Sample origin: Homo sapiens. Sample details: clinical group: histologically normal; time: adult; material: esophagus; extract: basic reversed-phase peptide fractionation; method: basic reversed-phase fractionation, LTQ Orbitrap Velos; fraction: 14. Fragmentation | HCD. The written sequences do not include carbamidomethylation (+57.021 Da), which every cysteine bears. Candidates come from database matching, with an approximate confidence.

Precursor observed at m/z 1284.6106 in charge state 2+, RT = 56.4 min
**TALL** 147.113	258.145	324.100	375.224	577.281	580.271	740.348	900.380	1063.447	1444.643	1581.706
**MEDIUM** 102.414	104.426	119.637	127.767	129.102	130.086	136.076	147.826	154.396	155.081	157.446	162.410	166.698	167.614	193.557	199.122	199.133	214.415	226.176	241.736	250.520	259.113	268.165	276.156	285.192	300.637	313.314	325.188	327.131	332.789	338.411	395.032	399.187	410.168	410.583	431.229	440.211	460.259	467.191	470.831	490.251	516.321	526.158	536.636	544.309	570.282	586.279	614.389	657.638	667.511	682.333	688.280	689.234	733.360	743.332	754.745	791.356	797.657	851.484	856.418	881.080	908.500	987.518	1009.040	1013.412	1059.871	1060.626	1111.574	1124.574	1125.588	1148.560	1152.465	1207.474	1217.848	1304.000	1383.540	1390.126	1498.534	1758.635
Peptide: SAN(deam)GPGLYLIHGPNLYCYSDVEK
Certainty: 90%
Modifications: deamidation on N3 | Molecular formula: C115H170N28O37S | Precursor error: +2.5 ppm | Explained intensity: 47% | Taxon: Homo sapiens | Precursor neutral mass: 2567.207 Da
Ions assigned:
147.113,y1
276.156,y2
375.224,y3
490.251,y4
577.281,y5
740.348,y6
900.380,y7
1063.447,y8
1444.643,y12
1581.706,y13
791.356,y13 2+
987.518,b10
1124.574,b11
129.102,y1-H2O
130.086,y1-NH3
258.145,y2-H2O
410.168,b5-H2O
467.191,b6-H2O
580.271,b7-H2O
743.332,b8-H2O
856.418,b9-H2O
268.165,internal PGL
325.188,internal PNL
327.131,internal N(deam)GPG
431.229,internal PGLY
526.158,internal CYSD
136.076,immonium Y